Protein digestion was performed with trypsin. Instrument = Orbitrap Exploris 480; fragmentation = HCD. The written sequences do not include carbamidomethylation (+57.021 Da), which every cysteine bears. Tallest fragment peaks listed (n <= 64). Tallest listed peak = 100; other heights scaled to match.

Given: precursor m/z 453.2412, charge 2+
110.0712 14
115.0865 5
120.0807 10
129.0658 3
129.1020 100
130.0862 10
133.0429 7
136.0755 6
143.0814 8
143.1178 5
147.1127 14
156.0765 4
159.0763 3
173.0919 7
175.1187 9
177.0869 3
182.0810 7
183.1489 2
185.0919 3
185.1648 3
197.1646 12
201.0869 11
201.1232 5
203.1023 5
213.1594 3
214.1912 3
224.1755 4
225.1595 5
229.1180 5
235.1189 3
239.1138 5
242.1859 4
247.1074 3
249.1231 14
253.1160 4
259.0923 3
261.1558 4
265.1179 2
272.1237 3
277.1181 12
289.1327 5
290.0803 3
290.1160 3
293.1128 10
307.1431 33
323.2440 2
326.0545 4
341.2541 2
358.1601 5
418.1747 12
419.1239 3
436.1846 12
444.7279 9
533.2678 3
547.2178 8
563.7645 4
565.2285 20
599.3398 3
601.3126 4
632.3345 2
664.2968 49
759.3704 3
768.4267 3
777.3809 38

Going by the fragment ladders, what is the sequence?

The precursor sits at m/z 453.2412 with charge 2+, so the neutral mass is 904.468 Da.

From a start of water plus a proton (19.018), the y ions read from the C-terminal end:
y1 147.1127: +128.0949 = K
y2 307.1431: +160.0304 = C(+57.02)
y3 436.1846: +129.0415 = E
y4 565.2285: +129.0439 = E
y5 664.2968: +99.0683 = V
y6 777.3809: +113.0841 = L/I
From: last y ion; to: whole peptide (MH+); difference: 128.09 = K

Start at 1.007 (a proton) and follow the b series from the N-terminus:
b2 242.1859: +241.1786 = possibly K + L/I
b3 341.2541: +99.0682 = V
b5 599.3398: +258.0857 = a mass that would fit E + E
b6 759.3704: +160.0306 = C(+57.02)
From the final b ion to the full peptide (MH+, water subtracted): 128.09 = K

The spectrum matches KLVEECK, whose calculated mass is 904.469 Da. The mass differences alone cannot distinguish L from I.

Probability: 99%
Fragment assignments:
m/z 129.1020: y1-H2O
m/z 664.2968: y5
m/z 777.3809: y6
m/z 307.1431: y2
m/z 565.2285: y4
m/z 147.1127: y1
m/z 418.1747: y3-H2O
m/z 436.1846: y3
m/z 130.0862: y1-NH3
m/z 444.7279: p-NH3²⁺
m/z 547.2178: y4-H2O
m/z 133.0429: C(cam) immonium
m/z 289.1327: y2-H2O
m/z 225.1595: b2-NH3
m/z 358.1601: VEE internal
m/z 229.1180: VE internal
m/z 201.1232: VE-CO internal
m/z 224.1755: b2-H2O
m/z 242.1859: b2
m/z 185.1648: LV-CO internal
m/z 213.1594: LV internal
m/z 290.0803: EC internal
m/z 599.3398: b5
m/z 290.1160: y2-NH3
m/z 259.0923: EE internal
m/z 759.3704: b6
m/z 419.1239: EEC internal
m/z 214.1912: a2
m/z 341.2541: b3
m/z 323.2440: b3-H2O